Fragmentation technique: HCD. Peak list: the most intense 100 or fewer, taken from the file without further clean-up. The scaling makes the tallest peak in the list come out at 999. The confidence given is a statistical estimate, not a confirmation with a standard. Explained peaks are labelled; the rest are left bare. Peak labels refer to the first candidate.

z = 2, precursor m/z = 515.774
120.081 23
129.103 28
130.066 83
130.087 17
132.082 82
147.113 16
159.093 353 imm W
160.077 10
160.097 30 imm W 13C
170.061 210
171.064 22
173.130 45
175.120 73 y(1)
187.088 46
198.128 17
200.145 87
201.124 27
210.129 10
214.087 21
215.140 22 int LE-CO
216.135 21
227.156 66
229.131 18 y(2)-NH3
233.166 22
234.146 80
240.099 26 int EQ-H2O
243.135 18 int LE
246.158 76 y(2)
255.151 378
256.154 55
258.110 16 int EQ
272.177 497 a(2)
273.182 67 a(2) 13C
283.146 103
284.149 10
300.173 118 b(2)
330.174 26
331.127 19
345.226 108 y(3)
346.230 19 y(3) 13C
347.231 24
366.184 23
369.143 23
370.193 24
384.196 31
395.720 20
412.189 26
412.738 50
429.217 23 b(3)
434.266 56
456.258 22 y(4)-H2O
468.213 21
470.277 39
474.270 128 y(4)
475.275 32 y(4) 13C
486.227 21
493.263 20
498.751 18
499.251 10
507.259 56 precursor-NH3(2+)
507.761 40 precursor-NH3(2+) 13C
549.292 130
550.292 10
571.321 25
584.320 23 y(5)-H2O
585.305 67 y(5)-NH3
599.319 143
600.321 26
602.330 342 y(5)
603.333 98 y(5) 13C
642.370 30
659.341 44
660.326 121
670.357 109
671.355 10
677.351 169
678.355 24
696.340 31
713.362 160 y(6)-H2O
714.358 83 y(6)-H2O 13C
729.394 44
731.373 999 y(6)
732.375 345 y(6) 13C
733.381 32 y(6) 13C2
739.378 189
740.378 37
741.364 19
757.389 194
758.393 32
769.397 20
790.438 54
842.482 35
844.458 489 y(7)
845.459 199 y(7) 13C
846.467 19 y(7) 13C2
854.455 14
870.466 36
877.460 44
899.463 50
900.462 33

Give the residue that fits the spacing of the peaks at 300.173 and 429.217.
The step is 129.044; glutamate (E) has residue mass 129.043 and matches it.

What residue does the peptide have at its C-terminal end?
That is arginine (R).

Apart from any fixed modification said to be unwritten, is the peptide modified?
No modification to report.

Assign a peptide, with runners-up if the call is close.
- WLEQEVAR (almost certain)
Looks chimeric with: LRAEEASLQDSLSK (3+, m/z 516.28): 147.113: y(1), 234.146: y(2), 347.231: y(3), 434.266: y(4), 470.277: b(4), 549.292: y(5), 599.319: b(5), 670.357: b(6), 677.351: y(6), 757.389: b(7), 790.438: y(7)